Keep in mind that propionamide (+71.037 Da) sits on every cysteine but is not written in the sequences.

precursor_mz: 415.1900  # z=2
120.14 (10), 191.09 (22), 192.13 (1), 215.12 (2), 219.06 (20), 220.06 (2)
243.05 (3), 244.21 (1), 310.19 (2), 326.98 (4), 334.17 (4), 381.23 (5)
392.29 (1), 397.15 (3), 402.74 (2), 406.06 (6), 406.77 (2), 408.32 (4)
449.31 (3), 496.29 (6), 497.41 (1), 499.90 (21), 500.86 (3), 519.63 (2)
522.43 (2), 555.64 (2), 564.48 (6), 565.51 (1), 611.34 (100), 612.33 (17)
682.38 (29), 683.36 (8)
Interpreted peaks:
310.19  y2
381.23  y3
496.29  y4
611.34  y5
682.38  y6
219.06  b2
334.17  b3
449.31  b4
683.36  b6
191.09  a2
497.41  y4 iso1
612.33  y5 iso1
Plausible peptides:
#1 FADDAYK - 0.99
Chemical formula: C38H52N8O13
Calculated mass: 828.3654 Da
Precursor error: +0.1 ppm
Matched intensity: 74%
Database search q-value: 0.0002
Order not fixed by the main ion series: none

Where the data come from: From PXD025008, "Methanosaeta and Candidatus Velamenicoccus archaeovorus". Sample conditions: run type: fraction series; organism: Methanosaeta and Candidatus Velamenicoccus archaeovorus (enrichment culture); material: cells; medium: methanogenic medium with limonene as carbon source; extract: 10 000 S pellet (10kS cells); fraction: gel slice 02. enzyme=trypsin. The fragmentation method was CID, and the measurements were made on LTQ Orbitrap Velos. Fragments were measured at unit resolution, so match them within 0.5 m/z.